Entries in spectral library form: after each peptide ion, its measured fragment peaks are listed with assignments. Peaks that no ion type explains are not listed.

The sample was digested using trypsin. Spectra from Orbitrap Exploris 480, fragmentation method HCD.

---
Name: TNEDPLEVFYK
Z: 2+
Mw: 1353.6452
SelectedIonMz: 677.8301
moz: [895.492, 216.098, 201.123, 457.245, 120.081, 129.102, 147.113, 229.118, 1010.519, 340.187, 328.114, 556.313, 136.076, 1139.561, 310.176, 439.256, 685.356, 199.071, 586.323, 448.250, 345.140, 130.086, 244.093, 455.213, 188.103, 443.141, 798.440, 211.144, 183.149, 460.167, 749.388, 198.087, 359.120, 342.202, 1121.548, 327.130, 226.083]
relInt: [999, 702, 451, 326, 324, 264, 261, 257, 253, 247, 243, 231, 229, 211, 192, 189, 182, 172, 131, 123, 116, 115, 111, 106, 106, 102, 99, 87, 86, 85, 75, 73, 61, 44, 43, 42, 39]
label: ["y7", "b2", "int EV-28", "y3", "imm(F)", "y1-18", "y1", "int EV", "y8", "int PLE", "b3-17", "y4", "imm(Y)", "y9", "y2", "int PLEV", "y5", "b2-17", "int PLEVF", "y7^2", "b3", "y1-17", "int NE", "int EDPL", "a2", "b4-17", "y6", "int PL", "int PL-28", "b4", "int PLEVFY", "b2-18", "int NED", "int LEV", "y9-18", "b3-18", "int NE-18"]
Estimated confidence: 99%

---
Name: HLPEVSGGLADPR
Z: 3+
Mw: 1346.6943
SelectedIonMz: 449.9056
moz: [272.172, 251.151, 477.245, 175.119, 223.156, 110.071, 777.388, 458.236, 576.314, 685.361, 143.118, 157.133, 323.171, 628.341, 255.146, 772.395, 227.103, 202.083, 326.171, 171.113, 548.318, 571.320, 145.061, 185.128, 351.682, 440.227, 242.150, 315.166, 749.394, 254.161]
relInt: [999, 253, 195, 133, 123, 119, 94, 92, 76, 71, 71, 57, 55, 50, 45, 40, 39, 37, 36, 28, 28, 27, 25, 23, 22, 20, 19, 18, 17, 17]
label: ["y2", "b2", "b4", "y1", "a2", "imm(H)", "b8", "y4", "b5", "y7", "int GL-28", "int LA-28", "b6-18^2", "y6", "y2-17", "y8", "int PE", "int SGG", "int PEV", "int GL", "a5", "y5", "int SG", "int LA", "b7-18^2", "y4-18", "int GLA", "int SGGL", "a8", "y2-18"]
Estimated confidence: 99%

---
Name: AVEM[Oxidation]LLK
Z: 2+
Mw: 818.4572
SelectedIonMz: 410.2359
moz: [143.118, 129.102, 147.113, 649.358, 585.360, 130.086, 171.113, 390.170, 260.197, 372.158, 373.281, 631.348, 748.424, 378.236, 520.317, 684.428, 456.319]
relInt: [999, 465, 430, 409, 319, 251, 204, 143, 133, 94, 83, 77, 74, 70, 69, 62, 43]
label: ["a2", "y1-18", "y1", "y5", "y5-64", "y1-17", "b2", "int EM[Oxidation]L", "y2", "int EM[Oxidation]L-18", "y3", "y5-18", "y6", "prec-64^2", "y4", "y6-64", "y4-64"]
Estimated confidence: 99%